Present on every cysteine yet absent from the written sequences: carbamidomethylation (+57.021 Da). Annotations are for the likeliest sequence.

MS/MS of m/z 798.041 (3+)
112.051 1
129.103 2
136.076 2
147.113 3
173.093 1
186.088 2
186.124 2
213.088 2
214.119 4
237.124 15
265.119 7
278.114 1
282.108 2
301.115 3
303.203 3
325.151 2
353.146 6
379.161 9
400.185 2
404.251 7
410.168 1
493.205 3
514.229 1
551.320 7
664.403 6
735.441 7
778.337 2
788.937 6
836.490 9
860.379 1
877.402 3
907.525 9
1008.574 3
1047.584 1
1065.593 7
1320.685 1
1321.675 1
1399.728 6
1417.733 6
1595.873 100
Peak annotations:
- a2, 237.12
- y8, 836.49
- y9, 907.53
- b3, 379.16
- y5, 551.32
- b2, 265.12
- y11, 1065.59
- y4, 404.25
- y7, 735.44
- y15-H3PO4, 1417.73
- y6, 664.40
- internal-NV, 214.12
- internal-DGQ, 301.12
- y3, 303.20
- b8, 877.40
- y1, 147.11
- y10, 1008.57
- internal-GQ, 186.09
- internal-NV-CO, 186.12
- imm Y, 136.08
- y1-H2O, 129.10
- internal-VDGQ, 400.19
- internal-PD, 213.09
- b7, 778.34
- internal-YN, 278.11
- internal-TA, 173.09
- y14-H3PO4, 1320.69
- y11-H2O, 1047.58
- b8-NH3, 860.38
Call: TYNVDGQVPDS[+79.9663]AGTATALFTGVK
Match confidence: firm
Next best: none in contention
Calculated mass: 2391.0995 Da
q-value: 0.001
Protein's organism: Exaiptasia diaphana
Precursor neutral mass: 2391.101 Da

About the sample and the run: Sample species: Exaiptasia diaphana. Experimental condition: material: whole anemones; extract: TiO2 phosphopeptide enrichment after high pH fractionation. Protease for the digest: trypsin. Note that fragments of known charge are reported as if singly charged.